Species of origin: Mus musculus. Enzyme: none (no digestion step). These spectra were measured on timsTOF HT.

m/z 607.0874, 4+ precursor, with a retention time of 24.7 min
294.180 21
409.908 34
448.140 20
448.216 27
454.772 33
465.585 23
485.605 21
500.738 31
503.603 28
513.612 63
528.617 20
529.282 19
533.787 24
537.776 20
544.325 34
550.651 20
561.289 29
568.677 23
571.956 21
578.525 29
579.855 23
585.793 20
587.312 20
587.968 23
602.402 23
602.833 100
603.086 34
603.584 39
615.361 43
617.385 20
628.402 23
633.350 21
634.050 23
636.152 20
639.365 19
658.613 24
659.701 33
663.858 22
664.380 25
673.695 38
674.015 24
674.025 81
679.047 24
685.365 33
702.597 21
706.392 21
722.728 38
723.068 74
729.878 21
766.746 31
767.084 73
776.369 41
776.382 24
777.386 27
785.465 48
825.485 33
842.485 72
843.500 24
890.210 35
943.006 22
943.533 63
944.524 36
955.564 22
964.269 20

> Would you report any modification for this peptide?
Negative.

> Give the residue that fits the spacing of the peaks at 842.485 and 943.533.
The gap is 101.048, which matches threonine (T), residue mass 101.048.

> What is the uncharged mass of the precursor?
Using (m/z − 1.00728) × 4, the mass is 2424.320 Da.

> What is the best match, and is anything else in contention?
KMMEQKHSAVKALTGGIAHLFK
Est. probability: 0.99

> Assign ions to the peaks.
294.180 y2; 544.325 y4; 615.361 y5; 785.465 y7; 842.485 y8; 943.533 y9; 825.485 y16++; 550.651 y16+++; 679.047 y19+++; 722.728 y20+++; 776.382 b6; 500.738 b8++; 585.793 b10++; 685.365 b12++; 528.617 b14+++; 673.695 b19+++; 448.216 b7-H2O++; 602.833 precursor-NH3++++; 603.086 precursor-NH3++++ iso1; 674.025 b19+++ iso1; 723.068 y20+++ iso1

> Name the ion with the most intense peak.
What appears at m/z 602.833 is precursor-NH3++++, namely the whole peptide after loss of ammonia.

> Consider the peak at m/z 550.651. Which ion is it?
That's y16+++ at m/z 550.651, in other words the last 16 residues (HSAVKALTGGIAHLFK), charge 3+.